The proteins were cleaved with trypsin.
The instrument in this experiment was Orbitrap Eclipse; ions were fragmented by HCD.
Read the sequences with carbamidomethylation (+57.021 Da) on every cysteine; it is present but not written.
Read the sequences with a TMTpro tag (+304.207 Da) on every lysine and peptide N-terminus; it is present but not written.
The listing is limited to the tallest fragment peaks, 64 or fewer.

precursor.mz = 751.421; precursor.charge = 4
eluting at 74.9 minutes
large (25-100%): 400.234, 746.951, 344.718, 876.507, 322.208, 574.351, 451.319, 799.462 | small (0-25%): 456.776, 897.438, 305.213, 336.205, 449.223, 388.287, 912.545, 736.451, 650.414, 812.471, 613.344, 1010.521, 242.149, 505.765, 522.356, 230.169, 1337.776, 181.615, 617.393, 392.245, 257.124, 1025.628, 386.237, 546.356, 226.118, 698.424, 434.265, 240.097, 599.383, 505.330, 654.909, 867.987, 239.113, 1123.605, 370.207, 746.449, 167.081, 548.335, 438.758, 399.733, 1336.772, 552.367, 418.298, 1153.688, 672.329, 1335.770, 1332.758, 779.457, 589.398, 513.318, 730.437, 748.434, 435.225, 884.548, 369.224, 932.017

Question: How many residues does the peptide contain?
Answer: 19 residues.

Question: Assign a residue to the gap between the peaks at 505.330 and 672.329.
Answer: The observed gap, 166.999, agrees with the residue mass of serine (S) with phosphorylation, 166.998.

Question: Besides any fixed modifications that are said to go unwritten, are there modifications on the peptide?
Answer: Yes. The peptide carries the following: phosphorylation on S3.

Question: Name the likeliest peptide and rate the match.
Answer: SLS(ph)PQLLQQMPSKPEGAAK
Conf.: 0.99

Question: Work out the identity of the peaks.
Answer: 226.118 is internal PQ, 242.149 is internal QL, 257.124 is internal QQ, 305.213 is intact tag, 370.207 is internal LQQ, 392.245 is b1, 438.758 is y6++, 451.319 is y1, 505.330 is b2, 522.356 is y2, 574.351 is b3-H3PO4, 599.383 is internal PSK-H2O, 617.393 is internal PSK, 650.414 is y4, 654.909 is y7++, 672.329 is b3, 698.424 is y8++, 746.951 is y9++, 748.434 is internal MPSK, 779.457 is y5, 799.462 is b5-H3PO4, 812.471 is y10++, 867.987 is y11-NH3++, 876.507 is y6, 897.438 is b5, 912.545 is b6-H3PO4, 932.017 is y12-NH3++, 1010.521 is b6, 1025.628 is b7-H3PO4, 1123.605 is b7, 1153.688 is b8-H3PO4

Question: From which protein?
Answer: SH3 and multiple ankyrin repeat domains protein 2 (SHANK2, Q9UPX8), residues 444 to 462.

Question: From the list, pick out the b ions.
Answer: b1, b2, b3, b5, b6 and b7.